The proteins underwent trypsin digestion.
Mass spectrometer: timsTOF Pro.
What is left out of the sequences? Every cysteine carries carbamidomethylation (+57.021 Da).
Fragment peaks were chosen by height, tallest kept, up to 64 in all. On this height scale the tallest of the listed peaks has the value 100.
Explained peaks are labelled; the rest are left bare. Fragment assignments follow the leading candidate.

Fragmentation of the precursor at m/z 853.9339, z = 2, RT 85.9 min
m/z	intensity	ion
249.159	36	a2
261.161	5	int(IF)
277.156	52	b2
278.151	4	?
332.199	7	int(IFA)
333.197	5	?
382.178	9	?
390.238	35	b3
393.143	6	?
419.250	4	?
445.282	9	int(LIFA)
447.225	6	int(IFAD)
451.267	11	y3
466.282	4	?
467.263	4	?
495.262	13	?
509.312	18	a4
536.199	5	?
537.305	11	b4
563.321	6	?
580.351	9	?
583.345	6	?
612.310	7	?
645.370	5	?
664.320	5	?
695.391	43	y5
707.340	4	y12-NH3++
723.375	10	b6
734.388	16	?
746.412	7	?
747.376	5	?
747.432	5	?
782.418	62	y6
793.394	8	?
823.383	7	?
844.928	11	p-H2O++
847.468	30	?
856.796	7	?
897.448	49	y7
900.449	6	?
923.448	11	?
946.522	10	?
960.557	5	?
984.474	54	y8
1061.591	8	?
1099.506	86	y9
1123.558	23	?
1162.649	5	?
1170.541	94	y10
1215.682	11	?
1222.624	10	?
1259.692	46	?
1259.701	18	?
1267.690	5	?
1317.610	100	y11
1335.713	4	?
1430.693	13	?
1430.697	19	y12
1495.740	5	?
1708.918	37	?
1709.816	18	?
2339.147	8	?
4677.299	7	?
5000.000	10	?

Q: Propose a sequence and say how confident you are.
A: YLIFADSDSPFYLR 90%